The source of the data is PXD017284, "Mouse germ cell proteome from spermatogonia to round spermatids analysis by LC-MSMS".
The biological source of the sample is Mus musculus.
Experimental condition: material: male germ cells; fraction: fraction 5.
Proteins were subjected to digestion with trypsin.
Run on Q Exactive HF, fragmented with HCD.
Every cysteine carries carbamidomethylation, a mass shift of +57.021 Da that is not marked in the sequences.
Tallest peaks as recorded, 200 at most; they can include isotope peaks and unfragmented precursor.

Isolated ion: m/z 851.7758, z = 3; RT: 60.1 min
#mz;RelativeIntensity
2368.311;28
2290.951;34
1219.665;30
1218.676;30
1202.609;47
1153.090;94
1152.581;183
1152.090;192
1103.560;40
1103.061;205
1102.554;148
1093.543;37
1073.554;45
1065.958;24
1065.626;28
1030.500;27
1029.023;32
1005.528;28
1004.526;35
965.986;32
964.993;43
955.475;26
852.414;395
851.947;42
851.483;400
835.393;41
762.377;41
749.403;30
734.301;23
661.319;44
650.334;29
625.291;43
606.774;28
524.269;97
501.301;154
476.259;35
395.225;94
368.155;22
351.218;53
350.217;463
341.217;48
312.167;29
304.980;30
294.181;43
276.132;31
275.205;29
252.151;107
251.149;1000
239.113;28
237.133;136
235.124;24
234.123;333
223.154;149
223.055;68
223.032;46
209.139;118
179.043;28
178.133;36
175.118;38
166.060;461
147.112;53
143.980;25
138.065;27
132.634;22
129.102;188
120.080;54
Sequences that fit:
  IHVFQFARPPGETPTLTHETFK	almost certain
Molecular formula: C119H177N31O32
Calculated mass: 2552.3176 Da
Share of listed intensity explained: 52%
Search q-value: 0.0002
Taxon: Mus musculus
Order not shown by the fragments: I1-H2, F6-T13, P14-L16, T17-H18
Fragment assignments:
- 120.08: F immonium
- 129.10: y1-H2O
- 147.11: y1
- 209.14: int HV-CO
- 223.15: a2
- 237.13: int HV
- 239.11: int TH
- 251.15: b2
- 252.15: b2 iso1
- 276.13: int FQ
- 294.18: y2
- 350.22: b3
- 351.22: b3 iso1
- 368.16: int THE
- 395.23: y3
- 524.27: y4
- 762.38: y6
- 964.99: y17 2+
- 1029.02: y18 2+
- 1073.55: y9
- 1093.54: y19-H2O 2+
- 1102.55: y19 2+
- 1103.06: y19 2+ iso1
- 1103.56: y19 2+ iso2
- 1152.09: y20 2+